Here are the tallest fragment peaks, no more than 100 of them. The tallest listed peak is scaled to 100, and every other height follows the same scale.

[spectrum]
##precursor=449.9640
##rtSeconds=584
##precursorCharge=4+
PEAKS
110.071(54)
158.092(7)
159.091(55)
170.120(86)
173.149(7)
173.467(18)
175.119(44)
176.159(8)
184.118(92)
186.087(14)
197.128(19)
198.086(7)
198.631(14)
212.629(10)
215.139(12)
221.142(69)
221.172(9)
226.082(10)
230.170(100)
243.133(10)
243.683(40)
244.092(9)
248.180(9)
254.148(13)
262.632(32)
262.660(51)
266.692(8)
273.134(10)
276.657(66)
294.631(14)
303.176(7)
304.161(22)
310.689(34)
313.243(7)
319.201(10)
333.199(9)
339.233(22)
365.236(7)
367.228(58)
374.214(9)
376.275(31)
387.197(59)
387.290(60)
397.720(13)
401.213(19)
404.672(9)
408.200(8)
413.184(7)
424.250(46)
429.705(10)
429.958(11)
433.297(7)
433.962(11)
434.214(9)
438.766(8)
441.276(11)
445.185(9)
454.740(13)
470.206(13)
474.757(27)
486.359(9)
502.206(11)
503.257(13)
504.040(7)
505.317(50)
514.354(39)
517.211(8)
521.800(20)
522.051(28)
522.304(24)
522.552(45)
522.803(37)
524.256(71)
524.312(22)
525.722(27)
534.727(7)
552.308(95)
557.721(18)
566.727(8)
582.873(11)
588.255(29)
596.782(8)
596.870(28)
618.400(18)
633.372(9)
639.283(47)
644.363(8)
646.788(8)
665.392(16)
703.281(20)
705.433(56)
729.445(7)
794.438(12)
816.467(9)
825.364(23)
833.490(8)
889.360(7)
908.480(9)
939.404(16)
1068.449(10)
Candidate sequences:
  [TMT6plex]-HGQIENWDHM[Oxidation]ER - very strong, 99%
Elemental formula: C73[13C]4H114N23[15N]O24S
Theoretical neutral mass: 1795.8263 Da
Matched intensity: 51%
Cleavages seen: 10 of 11
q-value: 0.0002
Protein's organism: Chaetomium thermophilum
Measured neutral mass: 1795.827 Da
Fragment matches: imm H = 110.071, y1-NH3 = 158.092, imm W = 159.091, y1 = 175.119, b1^2+ = 184.118, b2^2+ = 212.629, whole tag = 230.170, y4-CH4SO^2+ = 262.632, b3^2+ = 276.657, y4^2+ = 294.631, y2 = 304.161, b4^2+ = 333.199, a1 = 339.233, b1 = 367.228, y3-CH4SO = 387.197, b5^2+ = 397.720, y6-CH4SO^2+ = 413.184, b2 = 424.250, p-CH4SO^4+ = 433.962, p-CH4SO^4+ M+1 = 434.214, y6^2+ = 445.185, b6^2+ = 454.740, y7-CH4SO^2+ = 470.206, y7^2+ = 502.206, y4-CH4SO = 524.256, a3 = 524.312, y8-CH4SO^2+ = 534.727, b3 = 552.308, y8-H2O^2+ = 557.721, y8^2+ = 566.727, y4 = 588.255, b8-NH3^2+ = 596.782, y5-CH4SO = 639.283, b4 = 665.392, y5 = 703.281, b5 = 794.438, y6-CH4SO = 825.364, y6 = 889.360, b6 = 908.480, y7-CH4SO = 939.404, y8-CH4SO = 1068.449

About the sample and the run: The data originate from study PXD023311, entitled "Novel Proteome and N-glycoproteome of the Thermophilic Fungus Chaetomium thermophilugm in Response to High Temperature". Sample from Thermochaetoides thermophila. The sample: strain: CGMCC 3.17990; material: mycelium; medium: CCM medium; time: 3 days growth; temperature: 30, 50 and 55 °C mixed in one TMT set; fraction: 3. The protease used was trypsin. Which instrument and fragmentation? Q Exactive Plus and HCD.